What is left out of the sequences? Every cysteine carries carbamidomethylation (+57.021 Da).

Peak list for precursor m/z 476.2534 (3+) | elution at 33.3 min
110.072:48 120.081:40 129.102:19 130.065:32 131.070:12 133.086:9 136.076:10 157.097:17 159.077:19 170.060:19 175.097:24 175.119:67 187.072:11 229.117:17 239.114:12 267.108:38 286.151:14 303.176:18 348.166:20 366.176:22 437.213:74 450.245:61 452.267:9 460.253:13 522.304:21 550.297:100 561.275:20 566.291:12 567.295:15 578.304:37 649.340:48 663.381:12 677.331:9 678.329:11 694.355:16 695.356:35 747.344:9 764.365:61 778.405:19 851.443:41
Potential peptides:
1) HEVALIDAQFQR: high
PTMs: none
Molecular formula: C63H99N19O19
Intensity explained: 72%
Bond coverage: 10 of 11
Neutral mass: 1425.738 Da
Order not fixed by the main ion series: H1-E2
Fragment matches: 110.07 [imm H], 120.08 [imm F], 159.08 [int(DA-CO)], 175.12 [y1+], 187.07 [int(DA)], 229.12 [int(EV)], 239.11 [a2+], 267.11 [b2+], 286.15 [y2-NH3+], 303.18 [y2+], 348.17 [b3-H2O+], 366.18 [b3+], 437.21 [b4+], 450.25 [y3+], 522.30 [a5+], 550.30 [b5+], 561.28 [y4-NH3+], 578.30 [y4+], 649.34 [y5+], 663.38 [b6+], 747.34 [y6-NH3+], 764.37 [y6+], 778.41 [b7+]

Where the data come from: Enzymatic digestion was performed using trypsin. MS2 spectra: HCD, acquired on Q Exactive.